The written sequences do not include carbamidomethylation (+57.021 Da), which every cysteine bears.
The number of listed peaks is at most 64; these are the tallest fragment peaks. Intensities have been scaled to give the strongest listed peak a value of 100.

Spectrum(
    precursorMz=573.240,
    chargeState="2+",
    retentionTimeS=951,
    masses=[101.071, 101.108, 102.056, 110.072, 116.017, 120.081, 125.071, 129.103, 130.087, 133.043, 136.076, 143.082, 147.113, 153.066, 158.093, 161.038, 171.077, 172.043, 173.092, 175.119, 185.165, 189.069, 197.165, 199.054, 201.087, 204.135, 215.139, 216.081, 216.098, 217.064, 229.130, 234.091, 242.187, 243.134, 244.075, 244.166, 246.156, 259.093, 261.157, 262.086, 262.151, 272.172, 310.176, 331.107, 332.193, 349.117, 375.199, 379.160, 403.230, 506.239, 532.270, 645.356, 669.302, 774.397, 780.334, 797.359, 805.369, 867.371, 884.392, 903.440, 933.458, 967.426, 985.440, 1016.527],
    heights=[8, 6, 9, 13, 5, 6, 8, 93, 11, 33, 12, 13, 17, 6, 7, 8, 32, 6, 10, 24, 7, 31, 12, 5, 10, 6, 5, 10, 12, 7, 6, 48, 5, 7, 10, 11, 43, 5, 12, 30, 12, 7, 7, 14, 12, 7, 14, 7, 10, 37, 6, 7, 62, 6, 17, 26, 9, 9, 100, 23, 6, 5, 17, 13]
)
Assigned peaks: 175.119 y1 +R | 246.156 y2 +A | 375.199 y3 +E | 506.239 y4 +M | 669.302 y5 +Y | 797.359 y6 +Q | 884.392 y7 +S | 985.440 y8 +T | 262.086 b2 +CT | 349.117 b3 +S | 158.093 y1-17 | 229.130 y2-17 | 780.334 y6-17 | 867.371 y7-17 | 967.426 y8-18 | 244.075 b2-18 | 331.107 b3-18 | 133.043 a1 | 234.091 a2 | 173.092 internal EA-28 | 201.087 internal EA | 216.098 internal SQ | 379.160 internal SQY | 101.071 immonium Q | 102.056 immonium E | 136.076 immonium Y
Top candidate: CTSQYMEAR (99%)
Modified residues: only the fixed ones
Theoretical neutral mass: 1144.4641 Da
Share of listed intensity explained: 55%
Bond coverage: 8 of 8
From protein: ZP domain-containing protein-like (LOC116286477, A0A6P8H8V9)
Protein positions: 53-61
Residues the ladder does not order: none

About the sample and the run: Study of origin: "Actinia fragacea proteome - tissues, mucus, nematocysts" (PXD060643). Species of origin: Actinia fragacea. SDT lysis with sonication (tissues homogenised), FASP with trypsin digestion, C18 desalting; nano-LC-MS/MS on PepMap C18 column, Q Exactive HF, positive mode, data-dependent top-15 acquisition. Sample conditions: extract: SDT buffer protein extract, trypsin digest. The digesting enzyme was trypsin. Acquisition details: instrument Q Exactive HF, fragmentation HCD.